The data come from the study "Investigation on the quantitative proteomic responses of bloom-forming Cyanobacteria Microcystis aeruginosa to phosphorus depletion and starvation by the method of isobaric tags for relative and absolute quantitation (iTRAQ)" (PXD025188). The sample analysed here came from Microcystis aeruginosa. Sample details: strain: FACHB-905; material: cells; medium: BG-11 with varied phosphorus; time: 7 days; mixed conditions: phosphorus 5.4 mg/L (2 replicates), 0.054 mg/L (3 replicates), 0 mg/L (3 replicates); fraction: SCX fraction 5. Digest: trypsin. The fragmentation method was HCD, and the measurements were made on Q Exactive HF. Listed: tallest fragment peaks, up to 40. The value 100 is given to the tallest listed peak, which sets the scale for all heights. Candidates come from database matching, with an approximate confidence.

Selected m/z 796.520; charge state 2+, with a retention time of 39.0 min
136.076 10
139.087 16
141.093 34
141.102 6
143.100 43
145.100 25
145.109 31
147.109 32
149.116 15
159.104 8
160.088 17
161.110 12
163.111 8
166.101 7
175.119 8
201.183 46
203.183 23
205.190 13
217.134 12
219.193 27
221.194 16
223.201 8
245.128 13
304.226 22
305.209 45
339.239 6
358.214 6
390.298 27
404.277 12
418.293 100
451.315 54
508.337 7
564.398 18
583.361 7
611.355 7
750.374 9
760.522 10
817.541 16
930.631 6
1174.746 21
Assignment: [iTRAQ8plex]-IPFLGPVIK[iTRAQ8plex]
Confidence: very strong, 99%
Alternatives: n/a
Modified residues: an iTRAQ 8-plex tag on the N-terminus and an iTRAQ 8-plex tag on K9
Formula: C64[13C]14H130N16[15N]2O16
Theoretical neutral mass: 1591.0323 Da
Share of listed intensity explained: 38%
Bonds covered: 6 of 8
Protein: Zn-dependent hydrolase (MAE_15230, B0JV11)
Residues: 173-181
Organism: Microcystis aeruginosa
Precursor neutral mass: 1591.025 Da
Order taken from the database: P2-F3, P6-V7
Fragment matches:
136.076 10 ?
139.087 16 ?
141.093 34 ?
141.102 6 ?
143.100 43 ?
145.100 25 ?
145.109 31 ?
147.109 32 ?
149.116 15 ?
159.104 8 ?
160.088 17 ?
161.110 12 ?
163.111 8 ?
166.101 7 ?
175.119 8 ?
201.183 46 ?
203.183 23 ?
205.190 13 ?
217.134 12 ?
219.193 27 ?
221.194 16 ?
223.201 8 ?
245.128 13 ?
304.226 22 ?
305.209 45 whole tag
339.239 6 ?
358.214 6 internal PFL
390.298 27 a1
404.277 12 ?
418.293 100 b1
451.315 54 y1
508.337 7 ?
564.398 18 y2
583.361 7 ?
611.355 7 internal PFLGPV
750.374 9 ?
760.522 10 y4
817.541 16 y5
930.631 6 y6
1174.746 21 y8